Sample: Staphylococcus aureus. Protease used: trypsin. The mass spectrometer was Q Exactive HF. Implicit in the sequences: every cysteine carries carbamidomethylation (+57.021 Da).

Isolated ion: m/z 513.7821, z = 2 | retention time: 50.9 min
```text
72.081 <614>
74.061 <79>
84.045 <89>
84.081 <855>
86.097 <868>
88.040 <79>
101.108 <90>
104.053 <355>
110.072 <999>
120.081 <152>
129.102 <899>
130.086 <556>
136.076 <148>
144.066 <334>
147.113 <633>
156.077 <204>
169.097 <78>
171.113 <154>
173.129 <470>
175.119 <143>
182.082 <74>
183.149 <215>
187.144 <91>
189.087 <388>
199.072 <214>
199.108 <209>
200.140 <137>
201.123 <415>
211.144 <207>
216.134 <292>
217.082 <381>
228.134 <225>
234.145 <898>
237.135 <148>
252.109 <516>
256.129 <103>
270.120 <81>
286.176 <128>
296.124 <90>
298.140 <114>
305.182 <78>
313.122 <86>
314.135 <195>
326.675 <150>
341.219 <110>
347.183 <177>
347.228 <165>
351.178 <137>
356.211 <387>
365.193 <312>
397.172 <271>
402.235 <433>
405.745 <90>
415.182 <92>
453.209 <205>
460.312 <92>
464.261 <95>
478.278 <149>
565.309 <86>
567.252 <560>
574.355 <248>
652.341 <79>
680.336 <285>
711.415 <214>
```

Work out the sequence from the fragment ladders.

The neutral mass calculated from the precursor m/z 513.7821 and charge 2+ is 1025.550 Da.

Beginning at water plus a proton (19.018), read the y ions from the C-terminus:
y1 147.113: +128.095 = K
y2 234.145: +87.032 = S
y3 347.228: +113.083 = L/I
y4 460.312: +113.084 = L/I
y5 574.355: +114.043 = N
y6 711.415: +137.060 = H
From the last y ion up to MH+: 315.14 = an unread stretch

b ladder (N-terminus first), start = proton (1.007):
b2 217.082: +216.075 = a gap, perhaps D + T, or E + S
b4 453.209: +236.127 = a gap, perhaps H + V
b5 567.252: +114.043 = N
b6 680.336: +113.084 = L/I
From the final b ion to the full peptide (MH+, water subtracted): 328.21 = an unread stretch

Joining the ladders at b 217.082 and y 711.415: 99.07 = V

Sequence with mass gaps: {216.075}VHNLLSK. Leu and Ile weigh the same, so both are written L.

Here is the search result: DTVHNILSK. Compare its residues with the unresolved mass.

- DT: calculated 216.075, observed 216.075
Total: 1025.551 Da calculated, 1025.550 Da from the precursor.

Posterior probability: 99%
Fragment matches: imm. V = 72.08, imm. T = 74.06, imm. K-NH3 = 84.08, imm. L/I = 86.10, a1 = 88.04, imm. K = 101.11, imm. H = 110.07, y1-H2O = 129.10, y1-NH3 = 130.09, y1 = 147.11, int(TV-CO) = 173.13, a2 = 189.09, b2-H2O = 199.07, int(NI-CO) = 200.14, int(TV) = 201.12, y2-H2O = 216.13, b2 = 217.08, int(NI) = 228.13, y2 = 234.15, int(VH) = 237.14, int(HN) = 252.11, b3-H2O = 298.14, int(NIL) = 341.22, y3 = 347.23, int(VHN) = 351.18, y6(2+) = 356.21, int(HNI) = 365.19, y7(2+) = 405.75, b4 = 453.21, y4 = 460.31, int(VHNI) = 464.26, int(HNIL) = 478.28, b5 = 567.25, y5 = 574.36, a6 = 652.34, b6 = 680.34, y6 = 711.42